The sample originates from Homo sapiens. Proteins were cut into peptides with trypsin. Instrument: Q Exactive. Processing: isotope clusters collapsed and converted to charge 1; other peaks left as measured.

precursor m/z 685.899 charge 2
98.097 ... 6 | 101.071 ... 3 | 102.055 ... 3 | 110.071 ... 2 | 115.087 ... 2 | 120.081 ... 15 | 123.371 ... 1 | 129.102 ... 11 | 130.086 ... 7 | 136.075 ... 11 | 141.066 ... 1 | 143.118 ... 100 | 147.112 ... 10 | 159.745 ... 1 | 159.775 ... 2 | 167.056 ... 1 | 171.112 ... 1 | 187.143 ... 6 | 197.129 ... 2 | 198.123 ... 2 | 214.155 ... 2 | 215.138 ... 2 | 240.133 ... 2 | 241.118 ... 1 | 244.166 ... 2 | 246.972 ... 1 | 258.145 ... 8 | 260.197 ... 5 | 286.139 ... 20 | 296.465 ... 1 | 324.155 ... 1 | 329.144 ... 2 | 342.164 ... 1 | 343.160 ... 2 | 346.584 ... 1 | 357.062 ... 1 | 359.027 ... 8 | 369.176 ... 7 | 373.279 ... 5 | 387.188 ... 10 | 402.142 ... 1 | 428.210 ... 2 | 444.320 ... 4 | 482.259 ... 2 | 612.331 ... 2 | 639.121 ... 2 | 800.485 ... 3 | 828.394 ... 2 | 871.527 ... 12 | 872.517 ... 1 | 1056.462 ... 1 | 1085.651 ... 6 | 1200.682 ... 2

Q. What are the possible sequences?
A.
* [Carbamidomethyl]-LDTLAQEVALLK - fairly confident, 85%

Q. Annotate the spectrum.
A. 147.112 is y1+ | 260.197 is y2+ | 373.279 is y3+ | 444.320 is y4+ | 800.485 is y7+ | 871.527 is y8+ | 1085.651 is y10+ | 1200.682 is y11+ | 171.112 is b1+ | 286.139 is b2+ | 387.188 is b3+ | 828.394 is b7+ | 129.102 is y1-H2O+ | 130.086 is y1-NH3+ | 369.176 is b3-H2O+ | 482.259 is b4-H2O+ | 143.118 is a1+ | 258.145 is a2+ | 187.143 is int TL-CO | 197.129 is int TL-H2O | 215.138 is int TL | 329.144 is int AQE | 428.210 is int AQEV | 101.071 is immonium Q | 102.055 is immonium E

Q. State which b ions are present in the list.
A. b1, b2, b3 and b7.